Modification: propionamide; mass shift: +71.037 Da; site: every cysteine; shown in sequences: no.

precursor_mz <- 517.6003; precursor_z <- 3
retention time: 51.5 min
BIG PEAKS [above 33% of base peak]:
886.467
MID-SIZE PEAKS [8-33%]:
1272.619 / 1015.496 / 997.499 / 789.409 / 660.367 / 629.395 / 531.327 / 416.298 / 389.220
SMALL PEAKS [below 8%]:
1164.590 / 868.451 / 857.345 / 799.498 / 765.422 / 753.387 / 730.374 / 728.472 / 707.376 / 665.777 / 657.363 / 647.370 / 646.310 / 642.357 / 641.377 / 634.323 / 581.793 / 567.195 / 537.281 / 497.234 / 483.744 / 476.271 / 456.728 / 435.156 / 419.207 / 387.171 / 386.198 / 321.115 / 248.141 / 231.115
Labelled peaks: 386.198 y6-H2O++ | 389.220 b3+ | 416.298 y3+ | 531.327 y4+ | 581.793 y9++ | 642.357 y5-H2O+ | 660.367 y5+ | 789.409 y6+ | 868.451 y7-H2O+ | 886.467 y7+ | 997.499 y8-H2O+ | 1015.496 y8+ | 1272.619 y10-H2O+
Best candidate: FIQFEPEEDIKR (confidence 99%)
Modified residues: none
Theoretical neutral mass: 1549.7777 Da
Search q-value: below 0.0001
Observed mass: 1549.779 Da

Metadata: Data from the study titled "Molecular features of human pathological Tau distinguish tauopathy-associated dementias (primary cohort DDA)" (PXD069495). Organism(s): Homo sapiens. Conditions of this sample: material: cerebral cortex; clinical group: chronic traumatic encephalopathy; extract: sarkosyl-insoluble fraction. Proteins were proteolysed with trypsin. The experiment used timsTOF Pro as its mass spectrometer.